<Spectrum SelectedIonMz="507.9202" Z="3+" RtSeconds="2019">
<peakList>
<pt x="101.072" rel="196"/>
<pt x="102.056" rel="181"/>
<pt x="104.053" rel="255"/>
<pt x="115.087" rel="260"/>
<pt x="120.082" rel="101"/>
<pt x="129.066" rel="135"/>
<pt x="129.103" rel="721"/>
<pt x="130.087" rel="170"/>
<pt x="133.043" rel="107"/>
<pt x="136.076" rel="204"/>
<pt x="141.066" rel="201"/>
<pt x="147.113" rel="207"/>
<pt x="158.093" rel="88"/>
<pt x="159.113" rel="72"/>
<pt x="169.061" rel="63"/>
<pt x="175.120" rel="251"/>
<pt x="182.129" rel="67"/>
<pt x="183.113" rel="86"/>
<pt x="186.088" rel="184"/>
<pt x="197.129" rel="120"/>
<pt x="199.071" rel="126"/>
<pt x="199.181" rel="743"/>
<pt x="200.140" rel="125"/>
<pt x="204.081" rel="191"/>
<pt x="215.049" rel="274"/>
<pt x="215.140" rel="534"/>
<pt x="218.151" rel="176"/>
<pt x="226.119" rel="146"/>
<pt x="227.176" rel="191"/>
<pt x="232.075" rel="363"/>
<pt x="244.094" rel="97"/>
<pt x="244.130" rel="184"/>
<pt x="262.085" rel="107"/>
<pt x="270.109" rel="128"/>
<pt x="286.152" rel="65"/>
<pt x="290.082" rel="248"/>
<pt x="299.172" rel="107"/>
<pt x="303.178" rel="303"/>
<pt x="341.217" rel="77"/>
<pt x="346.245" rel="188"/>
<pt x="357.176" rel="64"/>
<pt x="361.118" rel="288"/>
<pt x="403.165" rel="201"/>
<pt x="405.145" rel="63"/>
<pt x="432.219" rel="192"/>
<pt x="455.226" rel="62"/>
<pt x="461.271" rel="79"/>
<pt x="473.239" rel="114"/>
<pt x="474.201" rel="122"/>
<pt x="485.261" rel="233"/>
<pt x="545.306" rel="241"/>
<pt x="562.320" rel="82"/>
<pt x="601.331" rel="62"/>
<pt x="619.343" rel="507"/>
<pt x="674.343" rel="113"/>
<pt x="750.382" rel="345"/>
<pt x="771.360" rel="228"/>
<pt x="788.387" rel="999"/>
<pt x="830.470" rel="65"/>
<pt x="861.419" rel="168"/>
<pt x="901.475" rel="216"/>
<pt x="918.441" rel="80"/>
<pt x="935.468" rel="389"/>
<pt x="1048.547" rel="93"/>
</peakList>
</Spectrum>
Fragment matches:
147.11  y1 +K
218.15  y2 +A
346.25  y3 +K
461.27  y4 +D
562.32  y5 +T
619.34  y6 +G
750.38  y7 +M
935.47  y9 +GQ
1048.55  y10 +L
232.08  b2 +AC[+57.0215]
361.12  b3 +E
474.20  b4 +L
129.10  y1-H2O
130.09  y1-NH3
200.14  y2-H2O
601.33  y6-H2O
861.42  y8-NH3
918.44  y9-NH3
204.08  a2
299.17  int LGQ
403.17  int C[+57.0215]EL
405.15  int MGTD
101.07  immonium Q
102.06  immonium E
104.05  immonium M
133.04  immonium C(cam)
Candidate sequences:
#1 AC[+57.0215]ELLGQMGTDKAK [0.99]
Molecular formula: C62H108N18O22S2 | Precursor error: +4.0 ppm | Intensity explained: 42% | Bond coverage: 11 of 13 | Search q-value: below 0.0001 | Observed mass: 1520.739 Da | Residues the ladder does not order: A1-C2, G6-Q7
Further peaks fit a co-eluting peptide: LLNEIEQR/2 at m/z 507.78, with y1 175.12, b2 227.18, y2 303.18, b3 341.22, y3 432.22, y4 545.31, y5 674.34, y6 788.39, y7 901.48

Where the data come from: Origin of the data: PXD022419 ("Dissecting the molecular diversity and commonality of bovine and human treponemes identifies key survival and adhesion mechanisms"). Sample conditions: material: cell pellet. Proteolysis was carried out with trypsin. Run on Q Exactive.